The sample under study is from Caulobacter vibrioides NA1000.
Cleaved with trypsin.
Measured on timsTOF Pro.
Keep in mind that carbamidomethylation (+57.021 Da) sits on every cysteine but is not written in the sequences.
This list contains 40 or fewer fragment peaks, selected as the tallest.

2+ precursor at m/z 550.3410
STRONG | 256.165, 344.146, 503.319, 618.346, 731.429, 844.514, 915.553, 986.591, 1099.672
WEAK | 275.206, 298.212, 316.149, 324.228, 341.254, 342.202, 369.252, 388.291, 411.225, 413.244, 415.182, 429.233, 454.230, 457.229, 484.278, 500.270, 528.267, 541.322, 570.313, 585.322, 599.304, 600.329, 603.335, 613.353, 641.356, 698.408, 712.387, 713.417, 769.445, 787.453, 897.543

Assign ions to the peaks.
b3 at 256.17; y2 at 275.21; int. AIL at 298.21; a4 at 341.25; int. ILD at 342.20; int. LDD at 344.15; b4 at 369.25; y3 at 388.29; int. ILDD at 457.23; y4 at 503.32; y5-H2O at 600.33; y5 at 618.35; b7 at 712.39; y6-H2O at 713.42; y6 at 731.43; y7 at 844.51; y8-H2O at 897.54; y8 at 915.55; y9 at 986.59; precursor at 1099.67

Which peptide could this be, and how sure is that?
LAAILDDLKK
Match probability: 0.99

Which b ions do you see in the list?
b3, b4 and b7.

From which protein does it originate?
Molybdopterin-guanine dinucleotide biosynthesis protein A (CCNA_02098, A0A0H3C9I1), residues 56 to 65.